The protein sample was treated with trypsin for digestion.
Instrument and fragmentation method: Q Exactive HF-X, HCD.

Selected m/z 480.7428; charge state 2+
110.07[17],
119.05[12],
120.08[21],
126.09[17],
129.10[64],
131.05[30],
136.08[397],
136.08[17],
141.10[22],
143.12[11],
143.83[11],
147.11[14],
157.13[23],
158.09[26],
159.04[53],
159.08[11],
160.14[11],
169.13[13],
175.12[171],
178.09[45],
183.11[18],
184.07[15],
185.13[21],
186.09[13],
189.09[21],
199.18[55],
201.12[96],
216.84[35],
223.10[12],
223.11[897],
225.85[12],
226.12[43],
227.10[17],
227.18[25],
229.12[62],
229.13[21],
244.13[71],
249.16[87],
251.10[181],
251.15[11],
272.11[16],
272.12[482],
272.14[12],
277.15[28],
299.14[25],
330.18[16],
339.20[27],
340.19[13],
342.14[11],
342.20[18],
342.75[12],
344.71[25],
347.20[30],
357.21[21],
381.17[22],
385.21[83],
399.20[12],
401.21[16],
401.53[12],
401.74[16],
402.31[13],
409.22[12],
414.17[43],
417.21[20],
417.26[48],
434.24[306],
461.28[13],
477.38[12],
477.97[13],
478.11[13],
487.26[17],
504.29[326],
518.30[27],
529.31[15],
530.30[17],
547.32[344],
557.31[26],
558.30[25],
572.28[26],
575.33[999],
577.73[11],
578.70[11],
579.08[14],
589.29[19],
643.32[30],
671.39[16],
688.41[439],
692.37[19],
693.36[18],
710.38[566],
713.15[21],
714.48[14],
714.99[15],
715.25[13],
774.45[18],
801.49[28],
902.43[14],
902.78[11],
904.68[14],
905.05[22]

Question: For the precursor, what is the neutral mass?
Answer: In daltons, 959.471, from (m/z − 1.00728) × 2.

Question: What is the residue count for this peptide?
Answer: 8 amino acid residues.

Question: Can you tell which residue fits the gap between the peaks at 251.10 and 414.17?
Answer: A residue mass of 163.06, that of tyrosine (Y), matches the observed gap of 163.07.

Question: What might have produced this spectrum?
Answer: SYYLSTAR (prob. 0.99)

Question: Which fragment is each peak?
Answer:
- 136.08: imm(Y)
- 158.09: y1-NH3
- 175.12: y1
- 183.11: internal LS-H2O
- 189.09: internal ST
- 201.12: internal LS
- 223.11: a2
- 229.13: y2-NH3
- 249.16: internal YL-CO
- 251.10: b2
- 277.15: internal YL
- 330.18: y3-NH3
- 347.20: y3
- 414.17: b3
- 417.21: y4-NH3
- 434.24: y4
- 529.31: y5-H2O
- 547.32: y5
- 692.37: y6-H2O
- 693.36: y6-NH3
- 710.38: y6

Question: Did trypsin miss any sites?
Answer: No missed cleavages.